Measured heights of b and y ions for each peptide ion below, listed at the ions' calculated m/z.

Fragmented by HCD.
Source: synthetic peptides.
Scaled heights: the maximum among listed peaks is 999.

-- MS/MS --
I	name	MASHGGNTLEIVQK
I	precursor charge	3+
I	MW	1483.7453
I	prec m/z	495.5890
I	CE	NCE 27
616.366 | 999 y5
756.309 | 509 b8
487.324 | 320 y4
374.240 | 220 y3
677.360 | 220 y13²⁺
275.171 | 180 y2
378.658 | 170 b8²⁺
729.451 | 160 y6
655.262 | 150 b7
998.436 | 80 b10
147.113 | 70 y1
641.841 | 70 y12²⁺
869.393 | 60 b9
365.229 | 40 y6²⁺
203.085 | 30 b2
328.134 | 30 b7²⁺
427.176 | 30 b4
499.722 | 30 b10²⁺
244.166 | 20 y4²⁺
435.200 | 20 b9²⁺
541.219 | 20 b6
830.498 | 20 y7
1058.584 | 20 y10
1111.520 | 20 b11

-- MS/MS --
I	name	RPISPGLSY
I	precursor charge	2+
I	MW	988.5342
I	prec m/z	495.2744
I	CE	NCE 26
721.436 | 999 b7
269.113 | 709 y2
808.468 | 549 b8
182.081 | 450 y1
608.352 | 240 b6
404.737 | 230 b8²⁺
454.277 | 130 b4
536.271 | 90 y5
361.221 | 70 b7²⁺
367.245 | 70 b3
623.304 | 30 y6
254.161 | 20 b2
382.197 | 20 y3

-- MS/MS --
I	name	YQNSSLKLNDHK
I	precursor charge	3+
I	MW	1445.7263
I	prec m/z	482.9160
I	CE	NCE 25
578.309 | 999 y10²⁺
642.339 | 310 y11²⁺
292.129 | 280 b2
521.288 | 130 y9²⁺
754.421 | 130 y6
147.113 | 60 y1
477.772 | 60 y8²⁺
867.505 | 40 y7
954.537 | 40 y8
377.714 | 30 y6²⁺
406.172 | 20 b3
580.236 | 20 b5
626.326 | 20 y5
650.818 | 20 b11²⁺
434.256 | 10 y7²⁺

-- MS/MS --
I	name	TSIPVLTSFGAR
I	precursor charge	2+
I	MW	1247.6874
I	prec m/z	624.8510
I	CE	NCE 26
474.269 | 999 y9²⁺
947.531 | 879 y9
751.410 | 230 y7
530.811 | 140 y10²⁺
638.326 | 140 y6
189.087 | 80 b2
850.478 | 70 y8
537.278 | 50 y5
302.171 | 30 b3
450.246 | 20 y4
498.292 | 20 b5
1060.615 | 20 y10
303.178 | 10 y3

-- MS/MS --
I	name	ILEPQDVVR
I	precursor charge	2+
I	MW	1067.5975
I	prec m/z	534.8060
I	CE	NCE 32
713.394 | 999 y6
227.175 | 480 b2
842.437 | 450 y7
357.201 | 370 y6²⁺
955.521 | 110 y8
488.283 | 90 y4
175.119 | 80 y1
373.256 | 80 y3
274.187 | 70 y2
616.341 | 70 y5
356.218 | 60 b3
696.356 | 20 b6
308.674 | 10 y5²⁺

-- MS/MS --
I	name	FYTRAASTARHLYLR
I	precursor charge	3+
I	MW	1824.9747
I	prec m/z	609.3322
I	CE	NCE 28
175.119 | 999 y1
563.294 | 809 b10²⁺
826.439 | 699 b14²⁺
701.409 | 420 y5
629.854 | 410 y11²⁺
594.336 | 310 y10²⁺
769.897 | 310 b13²⁺
688.365 | 160 b12²⁺
311.139 | 140 b2
351.208 | 130 y5²⁺
451.266 | 110 y3
568.288 | 80 b4
558.817 | 70 y9²⁺
464.777 | 60 y7²⁺
288.203 | 40 y2
412.187 | 40 b3
515.301 | 40 y8²⁺
969.479 | 40 b9

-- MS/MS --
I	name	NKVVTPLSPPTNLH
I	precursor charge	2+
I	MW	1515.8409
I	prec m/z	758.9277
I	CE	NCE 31
678.357 | 999 y6
975.526 | 849 y9
342.214 | 719 b3
156.077 | 579 y1
243.145 | 500 b2
1076.573 | 370 y10
441.282 | 360 b4
542.330 | 330 b5
1175.642 | 310 y11
765.389 | 270 y7
1274.710 | 140 y12
839.499 | 110 b8
581.304 | 70 y5
269.161 | 50 y2
752.466 | 50 b7
878.473 | 50 y8

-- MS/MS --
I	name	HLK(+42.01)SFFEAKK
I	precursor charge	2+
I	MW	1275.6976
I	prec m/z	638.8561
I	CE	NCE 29
251.150 | 999 b2
1026.562 | 879 y8
1002.504 | 679 b8
931.467 | 480 b7
147.113 | 430 y1
856.456 | 400 y7
1139.646 | 370 y9
346.245 | 300 y3
421.256 | 230 b3
275.208 | 220 y2
802.425 | 210 b6
570.327 | 200 y9²⁺
1130.599 | 180 b9
655.356 | 170 b5
769.424 | 130 y6
508.288 | 60 b4
475.287 | 40 y4
622.356 | 40 y5

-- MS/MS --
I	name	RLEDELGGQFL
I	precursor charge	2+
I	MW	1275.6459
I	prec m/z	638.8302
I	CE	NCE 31
998.490 | 999 b9
756.389 | 400 b6
279.170 | 370 y2
643.305 | 290 b5
813.410 | 270 b7
870.432 | 210 b8
514.262 | 110 b4
407.209 | 90 b7²⁺
1145.559 | 90 b10
132.102 | 80 y1
573.283 | 70 b10²⁺
378.698 | 40 b6²⁺
435.719 | 40 b8²⁺
399.235 | 30 b3
270.192 | 10 b2
499.749 | 10 b9²⁺

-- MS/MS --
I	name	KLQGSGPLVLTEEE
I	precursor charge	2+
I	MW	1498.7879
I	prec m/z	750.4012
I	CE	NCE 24
880.525 | 999 b9
993.609 | 729 b10
620.277 | 490 y5
507.193 | 400 y4
277.103 | 360 y2
1094.657 | 280 b11
781.457 | 240 b8
1223.699 | 240 b12
676.875 | 230 b13²⁺
547.832 | 210 b11²⁺
406.146 | 180 y3
440.766 | 170 b9²⁺
148.060 | 160 y1
612.353 | 140 b12²⁺
497.308 | 130 b10²⁺
370.245 | 110 b3
514.298 | 90 b5
719.346 | 80 y6
668.373 | 70 b7
571.320 | 50 b6
1130.558 | 50 y11
242.186 | 40 b2
427.266 | 30 b4
986.504 | 30 y9
929.483 | 20 y8
1352.742 | 20 b13
391.232 | 10 b8²⁺

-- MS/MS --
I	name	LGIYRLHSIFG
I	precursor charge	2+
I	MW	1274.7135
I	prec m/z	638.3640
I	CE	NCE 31
470.772 | 999 b8²⁺
223.108 | 300 y2
527.314 | 290 b9²⁺
427.256 | 260 b7²⁺
853.504 | 160 b7
940.536 | 160 b8
600.848 | 130 b10²⁺
1053.620 | 110 b9
603.361 | 70 b5
716.445 | 60 b6
992.531 | 60 y8
171.113 | 50 b2
581.822 | 40 y10²⁺
1162.637 | 40 y10
284.197 | 30 b3
560.283 | 30 y5
336.192 | 20 y3
553.311 | 20 y9²⁺
829.468 | 20 y7
1105.615 | 20 y9

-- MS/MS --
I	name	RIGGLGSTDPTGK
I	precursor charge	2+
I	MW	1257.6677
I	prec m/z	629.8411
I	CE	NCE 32
857.448 | 999 b9
402.235 | 729 y4
204.134 | 210 y2
305.182 | 80 y3
1055.548 | 70 b11
147.113 | 50 y1
1112.569 | 40 b12
742.421 | 30 b8
497.319 | 20 b5
517.262 | 20 y5
554.341 | 20 b6
641.373 | 20 b7
954.500 | 10 b10

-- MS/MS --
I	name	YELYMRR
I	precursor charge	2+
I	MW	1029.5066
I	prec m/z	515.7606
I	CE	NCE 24
369.708 | 999 y5²⁺
293.113 | 509 b2
175.119 | 330 y1
856.402 | 260 b6
738.408 | 130 y5
406.197 | 110 b3
625.324 | 110 y4
434.229 | 100 y6²⁺
462.261 | 60 y3
313.166 | 40 y4²⁺
331.220 | 30 y2
569.261 | 30 b4
867.451 | 30 y6